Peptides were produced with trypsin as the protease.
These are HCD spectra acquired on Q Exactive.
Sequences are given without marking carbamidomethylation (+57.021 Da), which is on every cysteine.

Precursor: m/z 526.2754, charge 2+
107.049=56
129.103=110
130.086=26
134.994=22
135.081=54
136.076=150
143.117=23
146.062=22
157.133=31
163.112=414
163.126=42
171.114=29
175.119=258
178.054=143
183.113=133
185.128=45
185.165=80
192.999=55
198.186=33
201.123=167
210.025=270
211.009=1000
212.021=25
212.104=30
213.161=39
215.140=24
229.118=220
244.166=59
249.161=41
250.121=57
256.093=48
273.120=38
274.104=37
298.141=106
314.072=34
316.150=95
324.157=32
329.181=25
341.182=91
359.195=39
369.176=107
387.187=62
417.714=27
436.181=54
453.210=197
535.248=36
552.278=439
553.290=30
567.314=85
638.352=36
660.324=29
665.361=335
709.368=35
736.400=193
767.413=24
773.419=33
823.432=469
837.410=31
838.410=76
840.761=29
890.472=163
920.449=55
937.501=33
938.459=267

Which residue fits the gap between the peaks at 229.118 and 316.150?
The separation is 87.032, consistent with serine (S) at residue mass 87.032.

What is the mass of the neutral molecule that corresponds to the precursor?
The value is 1050.536 Da, the product of (m/z − 1.00728) and 2.

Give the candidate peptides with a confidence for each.
LDSAIVYDR
Match confidence: very high, 99%

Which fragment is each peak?
y1 175.119, y3 453.210, y4 552.278, y5 665.361, y6 736.400, y7 823.432, y8 938.459, b2 229.118, b3 316.150, b4 387.187, y2-NH3 273.120, y3-NH3 436.181, y4-NH3 535.248, y8-H2O 920.449, b3-H2O 298.141, b4-H2O 369.176, a2 201.123, a4 359.195, internal AI-CO 157.133, internal AI 185.128, internal IV-CO 185.165, internal IV 213.161, internal DSA-H2O 256.093, internal DSA 274.104, imm(Y) 136.076